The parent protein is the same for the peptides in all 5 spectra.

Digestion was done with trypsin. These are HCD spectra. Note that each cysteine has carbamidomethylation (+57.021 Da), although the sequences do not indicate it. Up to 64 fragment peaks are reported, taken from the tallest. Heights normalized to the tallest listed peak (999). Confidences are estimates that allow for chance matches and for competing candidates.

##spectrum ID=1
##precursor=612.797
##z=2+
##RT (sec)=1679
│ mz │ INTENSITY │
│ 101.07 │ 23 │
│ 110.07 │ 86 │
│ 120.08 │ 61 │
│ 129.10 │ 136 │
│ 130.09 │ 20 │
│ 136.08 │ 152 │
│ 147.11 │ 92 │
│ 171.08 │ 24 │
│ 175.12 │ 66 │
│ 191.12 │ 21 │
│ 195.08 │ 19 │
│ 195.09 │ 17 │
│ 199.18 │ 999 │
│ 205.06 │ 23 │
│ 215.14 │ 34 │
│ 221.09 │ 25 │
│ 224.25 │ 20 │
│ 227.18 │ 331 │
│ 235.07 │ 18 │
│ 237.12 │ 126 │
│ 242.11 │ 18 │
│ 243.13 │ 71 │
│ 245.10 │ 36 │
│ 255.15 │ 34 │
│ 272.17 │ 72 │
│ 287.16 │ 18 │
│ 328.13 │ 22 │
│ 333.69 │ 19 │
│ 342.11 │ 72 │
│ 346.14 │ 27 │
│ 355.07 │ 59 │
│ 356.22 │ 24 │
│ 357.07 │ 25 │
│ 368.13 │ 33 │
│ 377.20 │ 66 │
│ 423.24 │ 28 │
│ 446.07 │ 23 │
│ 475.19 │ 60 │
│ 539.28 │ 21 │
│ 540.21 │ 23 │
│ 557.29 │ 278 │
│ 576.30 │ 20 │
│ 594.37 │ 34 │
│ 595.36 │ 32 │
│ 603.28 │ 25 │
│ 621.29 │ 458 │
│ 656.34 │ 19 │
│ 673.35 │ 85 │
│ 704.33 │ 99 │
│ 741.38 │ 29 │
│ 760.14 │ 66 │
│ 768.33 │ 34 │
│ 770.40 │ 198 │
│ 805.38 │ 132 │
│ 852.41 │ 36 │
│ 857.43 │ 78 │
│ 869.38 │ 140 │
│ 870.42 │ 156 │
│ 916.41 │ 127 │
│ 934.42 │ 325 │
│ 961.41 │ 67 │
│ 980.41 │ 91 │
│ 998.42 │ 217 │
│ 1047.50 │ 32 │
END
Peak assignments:
- y1-H2O, 129.10
- y1-NH3, 130.09
- y1, 147.11
- a2, 199.18
- internal IE-CO, 215.14
- b2, 227.18
- internal IE, 243.13
- internal M[Oxidation]P, 245.10
- internal TM[Oxidation]P-H2O, 328.13
- internal TM[Oxidation]P, 346.14
- b3, 356.22
- y3, 377.20
- internal ETM[Oxidation]P, 475.19
- y5-CH4SO, 557.29
- y5-H2O, 603.28
- y5, 621.29
- y6-CH4SO, 704.33
- y6, 768.33
- y7-CH4SO, 805.38
- y7, 869.38
- y8-CH4SO, 934.42
- y8-H2O, 980.41
- y8, 998.42
- y9-CH4SO, 1047.50
Likeliest peptide: IIETM[Oxidation]PM[Oxidation]TEK
Conf.: very high, 99%

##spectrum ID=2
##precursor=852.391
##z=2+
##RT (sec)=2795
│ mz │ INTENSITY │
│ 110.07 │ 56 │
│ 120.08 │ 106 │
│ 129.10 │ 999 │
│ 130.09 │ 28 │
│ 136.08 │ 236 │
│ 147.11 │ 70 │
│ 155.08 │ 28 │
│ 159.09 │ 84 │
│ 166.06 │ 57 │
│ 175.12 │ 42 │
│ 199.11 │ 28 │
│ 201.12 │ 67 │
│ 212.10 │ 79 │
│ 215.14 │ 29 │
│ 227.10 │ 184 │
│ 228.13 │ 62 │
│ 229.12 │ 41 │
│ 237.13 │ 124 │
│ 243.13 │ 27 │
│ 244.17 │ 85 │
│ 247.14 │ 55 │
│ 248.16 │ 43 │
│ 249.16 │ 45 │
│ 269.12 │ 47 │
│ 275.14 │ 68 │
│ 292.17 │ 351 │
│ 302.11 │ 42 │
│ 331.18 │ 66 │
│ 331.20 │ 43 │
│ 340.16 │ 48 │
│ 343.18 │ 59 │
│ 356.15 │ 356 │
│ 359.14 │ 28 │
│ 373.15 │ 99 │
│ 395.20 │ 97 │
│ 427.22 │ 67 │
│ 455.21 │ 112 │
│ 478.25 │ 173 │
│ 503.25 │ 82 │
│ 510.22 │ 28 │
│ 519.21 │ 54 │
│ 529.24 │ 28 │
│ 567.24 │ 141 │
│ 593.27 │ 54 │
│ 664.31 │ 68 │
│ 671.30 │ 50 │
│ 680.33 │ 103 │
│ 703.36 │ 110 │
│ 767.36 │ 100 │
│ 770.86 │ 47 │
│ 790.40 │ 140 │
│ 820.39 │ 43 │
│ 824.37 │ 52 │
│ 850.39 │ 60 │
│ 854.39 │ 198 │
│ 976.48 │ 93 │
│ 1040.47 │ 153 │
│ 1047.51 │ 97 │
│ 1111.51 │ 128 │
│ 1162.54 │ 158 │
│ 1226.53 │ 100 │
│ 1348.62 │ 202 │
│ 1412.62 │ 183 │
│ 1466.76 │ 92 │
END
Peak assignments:
- y1-H2O, 129.10
- y1-NH3, 130.09
- immonium Y, 136.08
- y1, 147.11
- immonium W, 159.09
- y2, 248.16
- b2-NH3, 275.14
- b2, 292.17
- y3-CH4SO, 331.20
- internal WDA, 373.15
- y3, 395.20
- b3, 478.25
- y5-CH4SO, 503.25
- y4, 510.22
- y5, 567.24
- b4, 593.27
- b5, 664.31
- y6, 680.33
- y7-CH4SO, 703.36
- y7, 767.36
- y13^2, 770.86
- y8-CH4SO, 790.40
- precursor-CH4SO^2, 820.39
- b6, 850.39
- y8, 854.39
- y9-CH4SO, 976.48
- y9, 1040.47
- y10-CH4SO, 1047.51
- y10, 1111.51
- y11-CH4SO, 1162.54
- y11, 1226.53
- y12-CH4SO, 1348.62
- y12, 1412.62
Likeliest peptide: YKWDAWSSLGDM[Oxidation]TK
Conf.: very high, 99%

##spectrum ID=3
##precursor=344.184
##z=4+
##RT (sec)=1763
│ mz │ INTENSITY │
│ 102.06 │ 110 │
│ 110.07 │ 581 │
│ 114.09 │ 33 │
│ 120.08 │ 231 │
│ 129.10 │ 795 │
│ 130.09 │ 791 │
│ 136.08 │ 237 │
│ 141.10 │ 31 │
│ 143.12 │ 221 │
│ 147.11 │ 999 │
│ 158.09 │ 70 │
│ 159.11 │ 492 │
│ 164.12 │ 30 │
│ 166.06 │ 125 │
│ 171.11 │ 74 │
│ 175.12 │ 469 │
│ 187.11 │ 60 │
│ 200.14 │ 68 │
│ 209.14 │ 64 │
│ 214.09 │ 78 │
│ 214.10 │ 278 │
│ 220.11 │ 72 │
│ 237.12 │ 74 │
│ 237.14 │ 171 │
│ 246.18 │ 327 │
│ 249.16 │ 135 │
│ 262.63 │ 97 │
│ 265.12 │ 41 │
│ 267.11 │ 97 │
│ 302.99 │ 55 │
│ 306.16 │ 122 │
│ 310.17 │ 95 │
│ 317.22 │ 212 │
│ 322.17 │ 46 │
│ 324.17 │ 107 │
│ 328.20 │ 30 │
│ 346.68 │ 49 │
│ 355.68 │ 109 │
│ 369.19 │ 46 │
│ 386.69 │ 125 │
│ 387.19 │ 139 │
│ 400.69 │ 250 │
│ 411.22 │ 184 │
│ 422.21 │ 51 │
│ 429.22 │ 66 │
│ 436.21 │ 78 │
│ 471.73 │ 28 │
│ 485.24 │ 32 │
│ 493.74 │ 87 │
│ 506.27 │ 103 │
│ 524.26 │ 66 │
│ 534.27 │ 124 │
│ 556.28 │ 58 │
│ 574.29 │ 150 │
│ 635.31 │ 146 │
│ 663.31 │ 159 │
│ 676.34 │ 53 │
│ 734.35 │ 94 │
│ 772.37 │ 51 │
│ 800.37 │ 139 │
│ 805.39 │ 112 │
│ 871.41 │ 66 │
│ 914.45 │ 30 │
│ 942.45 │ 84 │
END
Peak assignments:
- immonium E, 102.06
- immonium H, 110.07
- immonium F, 120.08
- y1-H2O, 129.10
- y1-NH3, 130.09
- internal AV-CO, 143.12
- y1, 147.11
- y3^2, 159.11
- internal AV, 171.11
- b2, 187.11
- internal VH-CO, 209.14
- internal VH, 237.14
- y2, 246.18
- internal HE, 267.11
- b3-H2O, 306.16
- y3, 317.22
- b3, 324.17
- b6-H2O^2, 346.68
- b6^2, 355.68
- b7^2, 429.22
- b8^2, 493.74
- internal HETR, 524.26
- internal ETRF, 534.27
Likeliest peptide: SVHETRFEAAVK
Conf.: very high, 99%

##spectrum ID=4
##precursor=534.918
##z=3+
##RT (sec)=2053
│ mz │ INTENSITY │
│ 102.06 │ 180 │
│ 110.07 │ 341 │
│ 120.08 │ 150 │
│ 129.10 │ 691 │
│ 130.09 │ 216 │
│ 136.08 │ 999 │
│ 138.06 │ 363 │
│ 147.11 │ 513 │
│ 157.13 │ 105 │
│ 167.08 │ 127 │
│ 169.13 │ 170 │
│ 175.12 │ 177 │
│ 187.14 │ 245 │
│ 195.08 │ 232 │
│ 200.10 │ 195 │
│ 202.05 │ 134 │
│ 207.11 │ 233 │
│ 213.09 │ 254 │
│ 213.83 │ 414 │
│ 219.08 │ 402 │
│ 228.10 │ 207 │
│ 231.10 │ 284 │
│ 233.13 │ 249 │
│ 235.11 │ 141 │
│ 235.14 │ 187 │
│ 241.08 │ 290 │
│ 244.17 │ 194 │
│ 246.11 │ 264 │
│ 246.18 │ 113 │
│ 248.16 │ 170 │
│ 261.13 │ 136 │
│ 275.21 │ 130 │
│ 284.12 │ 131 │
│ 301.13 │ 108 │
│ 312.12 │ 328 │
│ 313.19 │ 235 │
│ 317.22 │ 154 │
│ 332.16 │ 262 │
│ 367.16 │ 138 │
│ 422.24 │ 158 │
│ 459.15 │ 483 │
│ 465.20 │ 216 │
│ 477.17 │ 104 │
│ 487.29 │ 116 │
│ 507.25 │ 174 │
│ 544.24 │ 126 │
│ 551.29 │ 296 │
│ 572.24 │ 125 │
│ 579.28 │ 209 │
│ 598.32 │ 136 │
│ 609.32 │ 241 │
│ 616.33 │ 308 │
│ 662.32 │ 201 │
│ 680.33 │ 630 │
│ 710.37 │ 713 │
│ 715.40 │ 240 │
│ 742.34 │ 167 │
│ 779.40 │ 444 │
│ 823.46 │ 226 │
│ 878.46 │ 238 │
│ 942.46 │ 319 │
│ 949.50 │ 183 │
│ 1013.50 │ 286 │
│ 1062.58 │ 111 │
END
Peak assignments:
- a1, 102.06
- y1-H2O, 129.10
- y1-NH3, 130.09
- immonium Y, 136.08
- y1, 147.11
- a2, 231.10
- b2-H2O, 241.08
- y2, 275.21
- b3-H2O, 312.12
- internal AM[Oxidation]I, 332.16
- y3, 422.24
- b4-H2O, 459.15
- b4, 477.17
- y4-CH4SO, 487.29
- y8^2, 507.25
- y4, 551.29
- b5-H2O, 572.24
- y5-CH4SO, 616.33
- y5-H2O, 662.32
- y5, 680.33
- y6-CH4SO, 715.40
- y6, 779.40
- y7-CH4SO, 878.46
- y7, 942.46
- y8-CH4SO, 949.50
- y8, 1013.50
- y9-CH4SO, 1062.58
Likeliest peptide: EEAM[Oxidation]IAYVEEM[Oxidation]KK
Conf.: very high, 99%

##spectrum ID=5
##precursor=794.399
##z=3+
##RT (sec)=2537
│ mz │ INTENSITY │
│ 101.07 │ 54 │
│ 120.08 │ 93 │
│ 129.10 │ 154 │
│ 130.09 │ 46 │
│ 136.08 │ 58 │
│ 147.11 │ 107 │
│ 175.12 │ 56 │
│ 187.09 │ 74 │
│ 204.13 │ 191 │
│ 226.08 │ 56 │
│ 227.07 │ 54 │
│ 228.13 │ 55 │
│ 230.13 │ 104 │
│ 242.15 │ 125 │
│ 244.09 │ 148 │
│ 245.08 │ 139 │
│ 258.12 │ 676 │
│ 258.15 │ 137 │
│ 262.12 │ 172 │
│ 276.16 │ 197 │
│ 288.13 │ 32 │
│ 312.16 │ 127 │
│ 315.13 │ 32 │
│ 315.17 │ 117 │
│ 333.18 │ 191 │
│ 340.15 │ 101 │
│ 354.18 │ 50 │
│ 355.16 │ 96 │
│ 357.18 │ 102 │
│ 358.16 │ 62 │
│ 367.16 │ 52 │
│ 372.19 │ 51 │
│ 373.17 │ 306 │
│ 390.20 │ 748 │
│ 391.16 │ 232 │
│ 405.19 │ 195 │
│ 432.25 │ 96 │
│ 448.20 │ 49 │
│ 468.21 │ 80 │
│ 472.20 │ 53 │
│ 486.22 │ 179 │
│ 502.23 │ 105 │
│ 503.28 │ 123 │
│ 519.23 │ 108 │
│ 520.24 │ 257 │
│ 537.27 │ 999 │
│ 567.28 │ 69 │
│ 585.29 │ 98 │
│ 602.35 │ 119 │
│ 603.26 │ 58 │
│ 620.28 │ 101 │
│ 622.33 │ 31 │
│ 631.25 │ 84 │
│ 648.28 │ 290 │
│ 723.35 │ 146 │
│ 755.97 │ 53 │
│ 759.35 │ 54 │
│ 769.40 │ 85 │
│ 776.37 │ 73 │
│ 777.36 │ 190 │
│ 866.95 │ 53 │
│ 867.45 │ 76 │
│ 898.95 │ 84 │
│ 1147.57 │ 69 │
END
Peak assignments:
- immonium Q, 101.07
- y1-H2O, 129.10
- y1-NH3, 130.09
- y1, 147.11
- y2, 204.13
- b2-H2O, 227.07
- b2, 245.08
- y3-H2O, 315.17
- y3, 333.18
- b3-H2O, 340.15
- internal DIQ, 357.18
- b3, 358.16
- y4, 432.25
- b4-H2O, 468.21
- b4, 486.22
- y5, 503.28
- y10-NH3^2, 537.27
- b5-H2O, 567.28
- b5, 585.29
- y6, 602.35
- y18-CH4SO^2, 866.95
- y18-CH4SO^2+i, 867.45
- y18^2, 898.95
- y11, 1147.57
Likeliest peptide: EDIQVPPGNGNIGNM[Oxidation]QVVAVEGK
Conf.: very high, 99%

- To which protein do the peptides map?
  Acyl-CoA-binding domain-containing protein 5 (ACBD5, Q5T8D3, Homo sapiens).

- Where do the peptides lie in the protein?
  SVHETRFEAAVK (39-50), YKWDAWSSLGDMTK (97-110), EEAMIAYVEEMKK (111-123), IIETMPMTEK (124-133), EDIQVPPGNGNIGNMQVVAVEGK (352-374).

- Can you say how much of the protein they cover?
  Out of 534 residues, 72; that is 13%.